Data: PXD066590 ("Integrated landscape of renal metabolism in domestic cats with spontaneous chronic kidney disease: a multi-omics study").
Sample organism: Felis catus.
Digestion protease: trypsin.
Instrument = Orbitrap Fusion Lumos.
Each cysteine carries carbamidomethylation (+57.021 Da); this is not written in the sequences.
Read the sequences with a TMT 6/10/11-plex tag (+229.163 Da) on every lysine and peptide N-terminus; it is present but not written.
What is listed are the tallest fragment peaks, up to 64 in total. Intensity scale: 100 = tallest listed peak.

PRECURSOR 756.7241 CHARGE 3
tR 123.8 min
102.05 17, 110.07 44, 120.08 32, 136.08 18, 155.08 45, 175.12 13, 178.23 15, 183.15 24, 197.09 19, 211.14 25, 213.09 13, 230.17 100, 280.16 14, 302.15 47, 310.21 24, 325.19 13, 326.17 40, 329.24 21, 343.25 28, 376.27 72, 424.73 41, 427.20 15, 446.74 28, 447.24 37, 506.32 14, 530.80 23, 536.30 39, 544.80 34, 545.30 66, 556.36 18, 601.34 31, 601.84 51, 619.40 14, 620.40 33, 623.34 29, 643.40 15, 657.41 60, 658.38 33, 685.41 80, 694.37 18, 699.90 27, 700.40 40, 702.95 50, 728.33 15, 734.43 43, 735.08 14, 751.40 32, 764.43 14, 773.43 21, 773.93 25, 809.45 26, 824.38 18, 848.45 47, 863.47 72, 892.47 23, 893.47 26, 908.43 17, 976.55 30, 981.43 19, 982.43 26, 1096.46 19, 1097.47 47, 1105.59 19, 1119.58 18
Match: LYLDELEGGSNPGASCK (firm, 99%)
Modified residues: only the fixed ones; Molecular formula: C92[13C]8H160N22[15N]2O33S; Calculated mass: 2267.1509 Da; Error: -0.2 ppm; Matched intensity: 32%; Cleavages seen: 13 of 16; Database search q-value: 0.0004; Measured neutral mass: 2267.150 Da; Stretches of unproven order: G8-N11
Fragment ions: y1 = 376.27, y2 = 536.30, y3 = 623.34, y4 = 694.37, y5 = 751.40, y6 = 848.45, y6^2 = 424.73, b1 = 343.25, b2 = 506.32, b3 = 619.40, b4 = 734.43, b5 = 863.47, b6 = 976.55, b7 = 1105.59, E immonium = 102.05, Y immonium = 136.08, tag ion = 230.17